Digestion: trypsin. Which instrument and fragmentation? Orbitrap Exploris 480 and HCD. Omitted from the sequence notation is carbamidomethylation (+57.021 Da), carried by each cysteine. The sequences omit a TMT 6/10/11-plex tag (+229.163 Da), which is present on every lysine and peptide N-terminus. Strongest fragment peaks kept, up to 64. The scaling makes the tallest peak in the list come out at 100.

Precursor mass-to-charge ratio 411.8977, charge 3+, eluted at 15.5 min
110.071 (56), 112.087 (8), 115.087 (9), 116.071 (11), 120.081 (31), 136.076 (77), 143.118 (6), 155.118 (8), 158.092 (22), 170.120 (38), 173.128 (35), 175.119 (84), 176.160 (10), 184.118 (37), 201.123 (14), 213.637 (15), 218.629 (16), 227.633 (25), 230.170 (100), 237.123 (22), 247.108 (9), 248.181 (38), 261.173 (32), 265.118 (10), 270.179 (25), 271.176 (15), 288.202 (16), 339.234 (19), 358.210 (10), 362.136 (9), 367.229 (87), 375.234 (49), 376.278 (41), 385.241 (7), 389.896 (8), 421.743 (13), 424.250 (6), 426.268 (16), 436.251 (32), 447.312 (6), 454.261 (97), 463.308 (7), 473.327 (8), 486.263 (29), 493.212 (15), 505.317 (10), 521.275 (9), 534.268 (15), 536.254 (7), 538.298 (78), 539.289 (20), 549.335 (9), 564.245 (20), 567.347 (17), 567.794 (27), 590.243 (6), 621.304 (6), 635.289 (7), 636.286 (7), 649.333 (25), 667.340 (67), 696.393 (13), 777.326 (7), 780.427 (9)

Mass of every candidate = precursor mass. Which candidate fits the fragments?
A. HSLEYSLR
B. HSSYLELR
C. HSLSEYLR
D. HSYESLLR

Option: A; peptide: HSLEYSLR. Matches (b and y ions) = 12 for A, 7 for B, 9 for C and 7 for D.

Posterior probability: 0.99
Peak identities: 230.170 -> intact tag; 454.261 -> b2; 367.229 -> b1; 175.119 -> y1; 538.298 -> y4; 136.076 -> Imm-Y; 667.340 -> y5; 110.071 -> Imm-H; 375.234 -> y3; 184.118 -> b1(2+); 173.128 -> SL-28 internal; 436.251 -> b2-18; 227.633 -> b2(2+); 649.333 -> y5-18; 158.092 -> y1-17; 339.234 -> a1; 567.347 -> b3; 288.202 -> y2; 426.268 -> a2; 218.629 -> b2-18(2+); 271.176 -> y2-17; 201.123 -> SL internal; 696.393 -> b4; 358.210 -> y3-17; 780.427 -> y6; 549.335 -> b3-18; 521.275 -> y4-17; 112.087 -> Imm-R-17